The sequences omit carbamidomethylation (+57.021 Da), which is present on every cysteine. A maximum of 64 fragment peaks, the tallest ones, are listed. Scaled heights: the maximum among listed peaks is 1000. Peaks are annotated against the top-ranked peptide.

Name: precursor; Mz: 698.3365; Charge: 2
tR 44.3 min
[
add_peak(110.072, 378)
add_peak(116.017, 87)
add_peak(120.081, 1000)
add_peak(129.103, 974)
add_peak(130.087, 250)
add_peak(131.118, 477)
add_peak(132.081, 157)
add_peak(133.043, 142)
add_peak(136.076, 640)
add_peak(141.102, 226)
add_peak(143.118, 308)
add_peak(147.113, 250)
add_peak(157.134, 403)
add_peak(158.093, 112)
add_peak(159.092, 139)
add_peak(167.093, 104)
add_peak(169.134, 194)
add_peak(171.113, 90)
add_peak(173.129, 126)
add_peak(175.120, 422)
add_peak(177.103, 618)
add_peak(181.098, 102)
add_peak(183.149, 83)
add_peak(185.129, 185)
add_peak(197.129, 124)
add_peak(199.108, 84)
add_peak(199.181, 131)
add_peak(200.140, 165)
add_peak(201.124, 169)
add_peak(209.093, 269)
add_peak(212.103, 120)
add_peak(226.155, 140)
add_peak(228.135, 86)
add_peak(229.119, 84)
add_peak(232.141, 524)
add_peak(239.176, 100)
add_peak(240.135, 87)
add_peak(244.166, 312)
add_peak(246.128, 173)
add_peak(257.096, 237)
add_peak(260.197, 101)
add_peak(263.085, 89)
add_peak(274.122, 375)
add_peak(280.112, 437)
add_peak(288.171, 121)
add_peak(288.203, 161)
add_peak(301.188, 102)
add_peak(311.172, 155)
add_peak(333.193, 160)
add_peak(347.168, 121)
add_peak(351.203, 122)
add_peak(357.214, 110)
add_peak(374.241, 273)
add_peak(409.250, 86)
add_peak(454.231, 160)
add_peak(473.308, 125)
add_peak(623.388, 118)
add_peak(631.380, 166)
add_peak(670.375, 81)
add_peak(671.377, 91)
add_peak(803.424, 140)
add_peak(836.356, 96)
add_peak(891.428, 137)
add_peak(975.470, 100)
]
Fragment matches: 147.113 y1 +K | 260.197 y2 +L | 374.241 y3 +N | 473.308 y4 +V | 631.380 y6 +GT | 803.424 y8 +GD | 975.470 y10 +GD | 274.122 b2 +IC | 129.103 y1-H2O | 130.087 y1-NH3 | 357.214 y3-NH3 | 246.128 a2 | 120.081 imm(F) | 133.043 imm(C(cam))
Sequences that fit:
  ICFGDGDGTVNLK - 99%
Molecular formula: C59H94N16O21S
Monoisotopic mass: 1394.6500 Da
Error: +6.0 ppm
Matched intensity: 30%
Cleavages seen: 8 of 12
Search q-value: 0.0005
Observed mass: 1394.658 Da
Order not fixed by the main ion series: I1-C2, G4-D5, G6-D7, G8-T9

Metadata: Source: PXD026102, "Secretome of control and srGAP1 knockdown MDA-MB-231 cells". Sample organism: Homo sapiens. Conditioned medium collected after 48 h, concentrated and buffer-exchanged, then TCA/acetone precipitated, reduced, alkylated and trypsin digested, with C18 desalting; nanoLC C18 120-min gradient, Q Exactive HF, data-dependent top-20 HCD. Conditions of this sample: strain: MDA-MB-231; material: conditioned medium (secretome); health: breast cancer; time: 48 h conditioning. Peptides were generated by digestion with trypsin. Analysis was carried out on Q Exactive HF.